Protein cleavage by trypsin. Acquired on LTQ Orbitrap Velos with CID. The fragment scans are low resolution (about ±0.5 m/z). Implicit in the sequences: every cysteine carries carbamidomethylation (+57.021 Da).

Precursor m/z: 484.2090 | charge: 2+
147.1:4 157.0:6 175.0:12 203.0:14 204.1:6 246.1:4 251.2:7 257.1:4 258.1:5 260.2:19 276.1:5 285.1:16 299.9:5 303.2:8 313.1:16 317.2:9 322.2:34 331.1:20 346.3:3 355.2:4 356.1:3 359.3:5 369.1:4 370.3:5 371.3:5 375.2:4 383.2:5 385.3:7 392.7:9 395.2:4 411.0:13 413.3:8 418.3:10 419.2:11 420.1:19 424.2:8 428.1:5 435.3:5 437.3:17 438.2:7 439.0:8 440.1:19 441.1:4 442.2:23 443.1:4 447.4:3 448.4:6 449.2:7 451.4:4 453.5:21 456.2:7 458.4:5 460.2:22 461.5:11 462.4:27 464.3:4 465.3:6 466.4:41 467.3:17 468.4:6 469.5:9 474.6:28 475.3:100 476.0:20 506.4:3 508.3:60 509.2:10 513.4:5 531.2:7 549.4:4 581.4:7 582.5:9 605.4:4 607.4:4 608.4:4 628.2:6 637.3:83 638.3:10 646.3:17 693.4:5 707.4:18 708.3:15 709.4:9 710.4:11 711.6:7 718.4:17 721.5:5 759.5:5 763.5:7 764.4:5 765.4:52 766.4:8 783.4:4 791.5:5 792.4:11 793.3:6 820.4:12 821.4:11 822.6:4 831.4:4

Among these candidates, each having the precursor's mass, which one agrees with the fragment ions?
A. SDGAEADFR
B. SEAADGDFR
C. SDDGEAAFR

A, peptide SDGAEADFR.

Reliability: 0.99
Assigned peaks:
m/z 475.3: precursor-18^2
m/z 637.3: y5
m/z 508.3: y4
m/z 765.4: y7
m/z 322.2: y2
m/z 442.2: b5-18
m/z 460.2: b5
m/z 331.1: b4
m/z 260.2: b3
m/z 437.3: y3
m/z 646.3: b7
m/z 313.1: b4-18
m/z 708.3: y6
m/z 203.0: b2
m/z 175.0: a2 or y1
m/z 419.2: y3-18
m/z 638.3: y5 iso1
m/z 509.2: y4 iso1
m/z 709.4: y6 iso1
m/z 766.4: y7 iso1
m/z 438.2: y3 iso1
m/z 531.2: b6
m/z 628.2: b7-18
m/z 793.3: b8
m/z 443.1: b5-18 iso1